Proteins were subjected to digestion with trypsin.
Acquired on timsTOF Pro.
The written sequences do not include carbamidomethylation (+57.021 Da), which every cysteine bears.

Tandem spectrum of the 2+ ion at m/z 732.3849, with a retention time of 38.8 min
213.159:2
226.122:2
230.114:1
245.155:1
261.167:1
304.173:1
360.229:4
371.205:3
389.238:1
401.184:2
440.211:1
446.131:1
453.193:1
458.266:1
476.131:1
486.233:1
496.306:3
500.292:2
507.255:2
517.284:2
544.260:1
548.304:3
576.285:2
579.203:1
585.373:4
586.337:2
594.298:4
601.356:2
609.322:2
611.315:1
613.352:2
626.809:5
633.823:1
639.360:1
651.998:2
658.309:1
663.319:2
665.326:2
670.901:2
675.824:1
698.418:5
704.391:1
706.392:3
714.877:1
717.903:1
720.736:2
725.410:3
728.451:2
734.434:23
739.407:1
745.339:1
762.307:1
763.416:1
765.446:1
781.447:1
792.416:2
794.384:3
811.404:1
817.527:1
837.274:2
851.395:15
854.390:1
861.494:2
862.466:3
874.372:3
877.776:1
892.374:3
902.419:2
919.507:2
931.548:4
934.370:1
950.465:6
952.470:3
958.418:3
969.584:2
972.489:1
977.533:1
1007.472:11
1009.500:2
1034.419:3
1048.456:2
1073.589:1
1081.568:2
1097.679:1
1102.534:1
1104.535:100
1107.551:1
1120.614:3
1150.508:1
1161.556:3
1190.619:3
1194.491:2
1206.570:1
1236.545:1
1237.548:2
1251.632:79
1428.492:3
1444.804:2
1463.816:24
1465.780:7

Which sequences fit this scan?
1. VIFPGVGEASSAMAK (99%)

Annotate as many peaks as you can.
213.159 b2; 360.229 b3; 440.211 internal PGVGE; 507.255 y5; 544.260 y12-NH3 2+; 576.285 y6-H2O; 594.298 y6; 665.326 y7; 794.384 y8; 851.395 y9; 950.465 y10; 1007.472 y11; 1104.535 y12